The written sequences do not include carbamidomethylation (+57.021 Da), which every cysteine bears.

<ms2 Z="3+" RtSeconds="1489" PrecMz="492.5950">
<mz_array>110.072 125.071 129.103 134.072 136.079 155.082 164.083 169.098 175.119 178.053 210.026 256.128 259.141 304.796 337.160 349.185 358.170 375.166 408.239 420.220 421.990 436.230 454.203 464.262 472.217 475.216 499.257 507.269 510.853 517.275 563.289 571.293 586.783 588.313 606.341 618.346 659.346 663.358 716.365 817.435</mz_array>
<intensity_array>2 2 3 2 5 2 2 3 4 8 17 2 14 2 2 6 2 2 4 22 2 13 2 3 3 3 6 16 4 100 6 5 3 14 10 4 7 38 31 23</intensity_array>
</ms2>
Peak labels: 110.07 = imm H, 125.07 = b2-H2O, 155.08 = internal GP, 169.10 = internal AP, 175.12 = y1, 256.13 = internal PAS, 259.14 = y5++, 337.16 = b4, 349.19 = y3, 408.24 = a5, 420.22 = y4, 436.23 = b5, 499.26 = y5-H2O, 507.27 = b6, 517.28 = y5, 571.29 = y6-NH3, 588.31 = y6, 606.34 = b7, 659.35 = y7, 663.36 = b8, 716.37 = y8, 817.44 = b10
Candidate sequences:
1. AAGHVAVGPGAAPASSR (99%)
PTMs: none | Elemental formula: C62H102N22O20 | Precursor error: -0.6 ppm | Explained intensity: 81% | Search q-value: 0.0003 | Precursor neutral mass: 1474.763 Da | Order not fixed by the main ion series: A1-H4

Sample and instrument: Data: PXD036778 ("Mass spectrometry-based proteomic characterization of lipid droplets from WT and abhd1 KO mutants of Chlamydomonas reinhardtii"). Sample: Chlamydomonas reinhardtii. Lipid droplets isolated by sucrose gradient flotation from French-press lysed N-starved cells, detergent and salt washed, trypsin digested, nanoLC-MS/MS on Q Exactive HF, label-free. The sample: material: isolated lipid droplets; treatment: nitrogen starvation; genotype: abhd1-1 knockout. The sample was digested using trypsin. The peptides were measured on Q Exactive HF.